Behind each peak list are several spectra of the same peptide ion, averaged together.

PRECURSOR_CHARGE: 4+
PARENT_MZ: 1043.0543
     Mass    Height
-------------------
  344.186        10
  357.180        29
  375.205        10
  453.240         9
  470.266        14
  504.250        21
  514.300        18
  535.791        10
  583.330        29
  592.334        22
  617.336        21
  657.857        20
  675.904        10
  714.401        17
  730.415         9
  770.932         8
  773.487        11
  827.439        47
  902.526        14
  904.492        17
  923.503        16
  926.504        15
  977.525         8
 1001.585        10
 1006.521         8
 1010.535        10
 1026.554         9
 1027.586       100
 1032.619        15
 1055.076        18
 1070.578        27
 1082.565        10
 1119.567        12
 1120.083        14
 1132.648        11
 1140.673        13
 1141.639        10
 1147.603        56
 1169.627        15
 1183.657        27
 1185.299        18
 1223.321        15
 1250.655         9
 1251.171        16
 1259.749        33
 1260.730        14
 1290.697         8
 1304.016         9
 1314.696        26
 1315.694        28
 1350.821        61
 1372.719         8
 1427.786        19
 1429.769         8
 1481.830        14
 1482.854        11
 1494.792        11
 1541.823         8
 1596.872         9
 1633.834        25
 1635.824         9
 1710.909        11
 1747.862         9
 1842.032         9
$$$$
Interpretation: KIFNYASVFIMLIEYVEGVELNDMPIIPENVKAEIK
Probability correct: 90%
Could also be: nothing close
PTMs: none
Molecular formula: C194H306N42O55S2
Calculated mass: 4168.1880 Da
Explained intensity: 55%
Bonds covered: 16 of 35
Fragment ions:
- 1027.59: y_9
- 1350.82: y_12
- 583.33: b_10-H2O^2
- 357.18: internal-ELN
- 1315.69: b_11 iso1
- 1070.58: b_9
- 1183.66: b_10
- 1314.70: b_11
- 592.33: b_10^2
- 657.86: b_11^2
- 1427.79: b_12
- 514.30: y_9^2
- 1055.08: y_19^2
- 714.40: b_12^2
- 1251.17: y_22^2 iso1
- 923.50: b_8
- 1481.83: y_13
- 1140.67: y_10
- 1482.85: y_13 iso1
- 1710.91: y_15
- 535.79: b_9^2
- 1010.54: y_9-NH3
- 375.21: internal-IFN
- 675.90: y_12^2
- 1250.66: y_22^2
- 1026.55: y_18^2
- 453.24: b_8-H2O^2
- 1596.87: y_14
- 1304.02: b_34^3
- 770.93: b_13^2
- 1541.82: y_27-NH3^2

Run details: Species of origin: Escherichia coli. The data were collected using HCD fragmentation.